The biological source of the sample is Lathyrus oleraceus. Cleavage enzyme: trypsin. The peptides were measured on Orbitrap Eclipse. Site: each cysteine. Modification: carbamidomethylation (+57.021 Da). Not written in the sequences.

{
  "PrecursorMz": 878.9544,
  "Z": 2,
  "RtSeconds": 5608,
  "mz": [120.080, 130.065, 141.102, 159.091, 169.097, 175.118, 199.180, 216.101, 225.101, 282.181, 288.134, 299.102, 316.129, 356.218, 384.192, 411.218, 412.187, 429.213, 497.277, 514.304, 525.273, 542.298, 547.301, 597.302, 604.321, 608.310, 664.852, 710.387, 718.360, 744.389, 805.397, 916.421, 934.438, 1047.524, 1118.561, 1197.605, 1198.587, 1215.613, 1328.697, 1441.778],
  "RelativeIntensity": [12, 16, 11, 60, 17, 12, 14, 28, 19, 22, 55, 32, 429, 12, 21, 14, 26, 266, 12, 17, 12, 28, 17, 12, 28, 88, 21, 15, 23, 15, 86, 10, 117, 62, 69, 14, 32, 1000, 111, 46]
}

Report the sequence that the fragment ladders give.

The neutral mass of the precursor (m/z 878.9544, 2+) is 1755.894 Da.

y ions in order from the C-terminus, measured from water plus a proton (19.018):
y1 175.118: +156.100 = R
y(n) 547.301: +372.183 = a gap, left open
y(n) 604.321: +57.020 = G
y(n) 718.360: +114.039 = N
y(n) 805.397: +87.037 = S
y(n) 934.438: +129.041 = E
y(n) 1047.524: +113.086 = L/I
y(n) 1118.561: +71.037 = A
y(n) 1215.613: +97.052 = P
y(n) 1328.697: +113.084 = L/I
y(n) 1441.778: +113.081 = L/I
Subtracting the last y ion from MH+: 315.12 = maybe E + W; order not shown

We read the b series from the N-terminus, starting from a proton (1.007):
b2 316.129: +315.122 = maybe E + W; order not shown
b3 429.213: +113.084 = L/I
b4 542.298: +113.085 = L/I
b6 710.387: +168.089 = maybe A + P; order not shown

So far the sequence reads <315.122>LLPALESNG<372.183>R, with masses in place of the unread parts. Leu and Ile weigh the same, so both are written L.

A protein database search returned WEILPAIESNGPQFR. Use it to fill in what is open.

315.122: WE, 315.122 by calculation
372.183: PQF, 372.180 by calculation
The whole peptide comes to 1755.894 Da, against 1755.894 measured.

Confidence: 99%
What each peak is: {"120.080": "F immonium", "141.102": "internal PA-CO", "159.091": "W immonium", "169.097": "internal PA", "175.118": "y(1)", "282.181": "internal LPA", "288.134": "a(2)", "316.129": "b(2)", "356.218": "internal EIL", "429.213": "b(3)", "514.304": "a(4)", "542.298": "b(4)", "547.301": "y(4)", "604.321": "y(5)", "608.310": "y(11)²⁺", "664.852": "y(12)²⁺", "710.387": "b(6)", "718.360": "y(6)", "805.397": "y(7)", "916.421": "y(8)-H2O", "934.438": "y(8)", "1047.524": "y(9)", "1118.561": "y(10)", "1197.605": "y(11)-H2O", "1198.587": "y(11)-NH3", "1215.613": "y(11)", "1328.697": "y(12)", "1441.778": "y(13)"}